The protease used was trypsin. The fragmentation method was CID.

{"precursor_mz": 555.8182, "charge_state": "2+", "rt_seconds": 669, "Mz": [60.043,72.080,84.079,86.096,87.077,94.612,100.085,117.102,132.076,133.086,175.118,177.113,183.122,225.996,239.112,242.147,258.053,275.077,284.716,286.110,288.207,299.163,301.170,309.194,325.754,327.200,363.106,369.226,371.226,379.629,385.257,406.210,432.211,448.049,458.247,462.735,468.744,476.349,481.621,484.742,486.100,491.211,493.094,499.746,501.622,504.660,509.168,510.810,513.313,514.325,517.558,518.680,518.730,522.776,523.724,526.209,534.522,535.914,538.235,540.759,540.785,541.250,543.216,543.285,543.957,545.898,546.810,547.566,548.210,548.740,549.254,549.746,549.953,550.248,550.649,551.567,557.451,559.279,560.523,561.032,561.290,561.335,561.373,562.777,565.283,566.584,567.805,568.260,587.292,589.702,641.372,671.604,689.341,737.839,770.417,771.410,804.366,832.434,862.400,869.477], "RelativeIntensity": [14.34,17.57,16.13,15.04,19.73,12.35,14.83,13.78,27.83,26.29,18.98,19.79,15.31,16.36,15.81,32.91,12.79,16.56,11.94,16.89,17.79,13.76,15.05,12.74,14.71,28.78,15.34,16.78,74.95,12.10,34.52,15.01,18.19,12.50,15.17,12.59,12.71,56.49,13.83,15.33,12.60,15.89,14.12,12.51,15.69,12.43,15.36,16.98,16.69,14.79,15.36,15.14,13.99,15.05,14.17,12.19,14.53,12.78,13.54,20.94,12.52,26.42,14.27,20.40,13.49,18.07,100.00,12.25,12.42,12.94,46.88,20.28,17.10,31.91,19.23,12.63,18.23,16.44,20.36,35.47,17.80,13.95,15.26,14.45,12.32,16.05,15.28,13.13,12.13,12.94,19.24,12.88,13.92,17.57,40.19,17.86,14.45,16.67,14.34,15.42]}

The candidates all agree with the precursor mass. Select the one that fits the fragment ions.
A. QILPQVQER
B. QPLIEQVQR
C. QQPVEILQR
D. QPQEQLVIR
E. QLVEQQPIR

Option E. The counts of b and y ions that match are 3 for A, 1 for B, 1 for C, 2 for D and 8 for E.

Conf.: almost certain, 99%
What each peak is:
  175.118 y(1)
  288.207 y(2)
  385.257 y(3)
  513.313 y(4)
  641.372 y(5)
  770.417 y(6)
  869.477 y(7)
  242.147 b(2)
  546.810 precursor-H2O 2+
  72.080 imm(V)
  86.096 imm(L/I)